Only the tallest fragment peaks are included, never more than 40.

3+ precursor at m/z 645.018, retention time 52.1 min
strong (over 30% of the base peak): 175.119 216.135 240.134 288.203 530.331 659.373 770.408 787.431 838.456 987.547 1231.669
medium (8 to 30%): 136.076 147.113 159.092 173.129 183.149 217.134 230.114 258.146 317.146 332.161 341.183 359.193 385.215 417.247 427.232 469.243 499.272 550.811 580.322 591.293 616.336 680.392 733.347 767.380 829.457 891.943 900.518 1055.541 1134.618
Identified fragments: 175.119 y1, 216.135 int. SK, 230.114 int. TQ, 240.134 b2-H2O, 258.146 b2, 288.203 y2, 317.146 int. TQS, 332.161 int. PFS, 341.183 b3-H2O, 359.193 b3, 385.215 y6-H2O 2+, 417.247 y3, 469.243 b4-H2O, 530.331 y4, 616.336 y10 2+, 659.373 y5, 680.392 y11 2+, 770.408 y6-NH3, 787.431 y6, 829.457 y14-H2O 2+, 838.456 y14 2+, 900.518 y7, 987.547 y8, 1134.618 y9, 1231.669 y10
Suggested sequence: EKTQSKPFSIQELELR
Confidence in the match: 0.99
Modified residues: none; Matched intensity: 78%; Bonds covered: 13 of 15; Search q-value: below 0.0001; Taxon: Mus musculus; Neutral mass: 1932.032 Da; Residues whose order the peaks leave open: E1-K2, Q4-S5

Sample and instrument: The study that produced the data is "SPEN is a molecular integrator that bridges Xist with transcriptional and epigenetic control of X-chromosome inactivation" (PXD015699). The analysed material came from Mus musculus. Digestion protease: trypsin. The fragmentation method was HCD, and the measurements were made on Q Exactive HF-X.